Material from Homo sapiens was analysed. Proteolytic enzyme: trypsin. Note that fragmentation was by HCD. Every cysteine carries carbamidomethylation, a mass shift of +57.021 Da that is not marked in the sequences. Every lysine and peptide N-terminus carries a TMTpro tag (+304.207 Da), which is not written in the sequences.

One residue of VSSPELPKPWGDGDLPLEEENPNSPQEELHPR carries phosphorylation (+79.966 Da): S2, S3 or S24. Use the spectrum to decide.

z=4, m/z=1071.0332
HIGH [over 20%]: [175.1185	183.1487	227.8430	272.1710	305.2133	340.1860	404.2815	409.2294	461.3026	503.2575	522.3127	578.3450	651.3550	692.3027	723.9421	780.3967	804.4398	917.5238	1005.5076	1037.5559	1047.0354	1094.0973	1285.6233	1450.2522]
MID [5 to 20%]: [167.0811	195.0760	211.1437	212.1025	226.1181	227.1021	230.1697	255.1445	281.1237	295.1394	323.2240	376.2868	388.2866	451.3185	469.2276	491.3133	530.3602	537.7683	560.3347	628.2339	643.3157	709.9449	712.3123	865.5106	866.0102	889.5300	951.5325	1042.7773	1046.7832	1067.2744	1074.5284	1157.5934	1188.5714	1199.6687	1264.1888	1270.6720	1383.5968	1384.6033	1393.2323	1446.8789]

It sits on S24: VSSPELPKPWGDGDLPLEEENPNS[Phospho]PQEELHPR. Compatible with b8^2 at 723.9421, b5 at 804.4398 and b6 at 917.5238: S24. Not compatible: S3. Looking at b8^2 at 723.9421, b5 at 804.4398 and b6 at 917.5238, the match is with S24, not with S2.

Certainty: confident, 99%
What each peak is:
| m/z | ion |
|---|---|
| 175.1185 | y1 |
| 183.1487 | int. LP-CO |
| 211.1437 | int. LP |
| 212.1025 | int. NP |
| 226.1181 | int. PQ |
| 227.1021 | int. PE |
| 255.1445 | y2-NH3 |
| 272.1710 | y2 |
| 305.2133 | whole tag |
| 340.1860 | int. PEL |
| 376.2868 | a1 |
| 404.2815 | b1 |
| 409.2294 | y3 |
| 469.2276 | int. PLEE |
| 491.3133 | b2 |
| 503.2575 | y8^2 |
| 522.3127 | y4 |
| 530.3602 | int. PK |
| 537.7683 | y9-H3PO4^2 |
| 560.3347 | b3-H2O |
| 578.3450 | b3 |
| 628.2339 | int. PWGDGD |
| 643.3157 | y11-H3PO4^2 |
| 651.3550 | y5 |
| 692.3027 | y11^2 |
| 712.3123 | int. PLEEEN |
| 723.9421 | b8^2 |
| 780.3967 | y6 |
| 804.4398 | b5 |
| 865.5106 | b10^2 |
| 866.0102 | b10^2+i |
| 889.5300 | a6 |
| 917.5238 | b6 |
| 951.5325 | b12^2 |
| 1005.5076 | y8 |
| 1037.5559 | b14^2 |
| 1074.5284 | y9-H3PO4 |
| 1094.0973 | b15^2 |
| 1188.5714 | y10-H3PO4 |
| 1285.6233 | y11-H3PO4 |
| 1383.5968 | y11 |
| 1384.6033 | y11+i |
| 1446.8789 | b8 |